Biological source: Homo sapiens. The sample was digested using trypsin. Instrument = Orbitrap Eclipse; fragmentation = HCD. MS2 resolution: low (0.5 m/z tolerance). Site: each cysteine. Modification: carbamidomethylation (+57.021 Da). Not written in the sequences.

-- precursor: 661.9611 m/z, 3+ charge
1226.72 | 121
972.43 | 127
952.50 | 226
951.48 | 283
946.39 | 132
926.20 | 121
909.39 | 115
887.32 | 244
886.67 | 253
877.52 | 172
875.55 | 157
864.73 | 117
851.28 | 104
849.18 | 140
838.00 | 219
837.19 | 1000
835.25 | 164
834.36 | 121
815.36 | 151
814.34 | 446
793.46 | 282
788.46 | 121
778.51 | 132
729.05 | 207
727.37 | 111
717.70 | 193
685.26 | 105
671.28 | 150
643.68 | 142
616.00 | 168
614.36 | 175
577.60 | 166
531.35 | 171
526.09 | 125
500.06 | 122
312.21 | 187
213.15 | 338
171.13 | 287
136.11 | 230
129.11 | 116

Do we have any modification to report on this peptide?
Yes. Modification(s): acetylation on the N-terminus.

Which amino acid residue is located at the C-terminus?
Arginine (R).

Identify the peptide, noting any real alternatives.
(ac)-AVVSEDDFQHSSNSTYR
Estimated confidence: 0.99

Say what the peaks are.
727.37 → y6
814.34 → y7
951.48 → y8
1226.72 → y10
671.28 → y11^2
729.05 → y12^2
793.46 → y13^2
837.19 → y14^2
886.67 → y15^2
213.15 → b2
312.21 → b3
531.35 → y9-18^2
877.52 → y15-18^2
136.11 → imm Y
815.36 → y7 M+1

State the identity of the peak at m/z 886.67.
m/z 886.67 corresponds to y15^2, i.e. the last 15 residues (VSEDDFQHSSNSTYR), charge 2+.

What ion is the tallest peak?
The peak at m/z 837.19 comes from y14^2, that is, the last 14 residues (SEDDFQHSSNSTYR), charge 2+.

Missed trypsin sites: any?
Count: 0.

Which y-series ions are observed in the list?
y6, y7, y8, y10, y11, y12, y13, y14 and y15.